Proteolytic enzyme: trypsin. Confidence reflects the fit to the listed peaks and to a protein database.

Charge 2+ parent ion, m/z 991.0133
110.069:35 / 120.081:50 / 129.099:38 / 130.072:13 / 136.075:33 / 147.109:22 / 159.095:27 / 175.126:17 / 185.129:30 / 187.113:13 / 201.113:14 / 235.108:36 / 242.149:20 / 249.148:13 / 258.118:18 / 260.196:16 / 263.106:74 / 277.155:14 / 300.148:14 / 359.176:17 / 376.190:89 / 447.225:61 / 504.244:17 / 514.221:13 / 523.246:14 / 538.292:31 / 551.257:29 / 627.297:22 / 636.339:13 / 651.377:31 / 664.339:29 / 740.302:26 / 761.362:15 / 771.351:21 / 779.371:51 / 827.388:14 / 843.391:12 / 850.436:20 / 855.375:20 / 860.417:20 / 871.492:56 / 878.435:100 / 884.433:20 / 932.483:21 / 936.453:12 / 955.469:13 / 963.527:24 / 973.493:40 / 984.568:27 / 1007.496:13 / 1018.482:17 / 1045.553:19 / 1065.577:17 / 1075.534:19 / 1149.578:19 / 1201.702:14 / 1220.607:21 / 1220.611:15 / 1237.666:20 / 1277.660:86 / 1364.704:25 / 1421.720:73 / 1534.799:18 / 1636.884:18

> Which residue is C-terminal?
Lysine, written K.

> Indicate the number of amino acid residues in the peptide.
18 residues in total.

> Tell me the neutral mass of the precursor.
Evaluating 2 × (m/z − 1.00728) gives 1980.012 Da.

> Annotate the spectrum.
imm(F) 120.081
imm(Y) 136.075
a2 235.108
ALG internal 242.149
y2 260.196
b2 263.106
b3 376.190
b4 447.225
y4 538.292
PDSDVI internal 627.297
y5 651.377
y9 1065.577
y11 1277.660
y12 1364.704
y13 1421.720
y14 1534.799

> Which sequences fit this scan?
1) DFIALGSPDSDVIIYDLK - very high

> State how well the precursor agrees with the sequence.
Using the theoretical m/z of 991.0119, one obtains an error of +1.4 ppm.

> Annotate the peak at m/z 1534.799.
m/z 1534.799 is due to y14, that is, the last 14 residues (LGSPDSDVIIYDLK), charge 1+.

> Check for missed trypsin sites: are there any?
No.